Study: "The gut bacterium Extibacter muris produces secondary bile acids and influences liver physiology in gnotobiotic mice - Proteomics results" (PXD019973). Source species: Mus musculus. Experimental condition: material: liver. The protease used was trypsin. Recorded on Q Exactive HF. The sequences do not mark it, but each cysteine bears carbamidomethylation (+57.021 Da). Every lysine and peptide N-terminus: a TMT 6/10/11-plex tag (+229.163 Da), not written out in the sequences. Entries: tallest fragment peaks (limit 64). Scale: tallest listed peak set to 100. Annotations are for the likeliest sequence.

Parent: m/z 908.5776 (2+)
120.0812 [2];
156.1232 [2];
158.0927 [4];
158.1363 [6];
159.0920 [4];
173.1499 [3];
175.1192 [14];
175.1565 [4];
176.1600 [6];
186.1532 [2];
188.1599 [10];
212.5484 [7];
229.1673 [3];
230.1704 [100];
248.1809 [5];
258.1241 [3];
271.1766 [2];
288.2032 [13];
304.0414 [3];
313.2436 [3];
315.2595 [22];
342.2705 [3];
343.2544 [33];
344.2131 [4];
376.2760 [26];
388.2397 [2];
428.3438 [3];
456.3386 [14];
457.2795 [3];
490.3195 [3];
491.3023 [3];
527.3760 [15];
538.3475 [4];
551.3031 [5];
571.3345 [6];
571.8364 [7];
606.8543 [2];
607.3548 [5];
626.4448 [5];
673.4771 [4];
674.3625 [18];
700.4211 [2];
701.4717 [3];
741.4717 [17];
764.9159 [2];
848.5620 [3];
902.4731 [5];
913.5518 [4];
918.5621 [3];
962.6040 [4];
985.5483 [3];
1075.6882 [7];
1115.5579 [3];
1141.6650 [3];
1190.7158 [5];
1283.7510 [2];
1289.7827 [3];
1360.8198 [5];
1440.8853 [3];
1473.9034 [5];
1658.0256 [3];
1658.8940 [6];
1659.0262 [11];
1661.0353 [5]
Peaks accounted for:
ion	m/z
y1 +K	376.28
y2 +D	491.30
y3 +K	848.56
y4 +N	962.60
y5 +I	1075.69
y5^2	538.35
y6 +D	1190.72
y7 +V	1289.78
y8 +A	1360.82
y9 +I	1473.90
b1 +I	343.25
b2 +I	456.34
b3 +A	527.38
b4 +V	626.44
b5 +D	741.47
b9	1440.89
a1	315.26
a2	428.34
int(DINK)	700.42
intact tag	230.17
Possible peptides:
- IIAVDINKDK [very strong, 99%]
Formula: C74[13C]12H149N16[15N]3O22; Mass error: -1.7 ppm; Explained intensity: 56%; Cleavages seen: 9 of 9; Neutral mass: 1815.141 Da; Order not fixed by the main ion series: none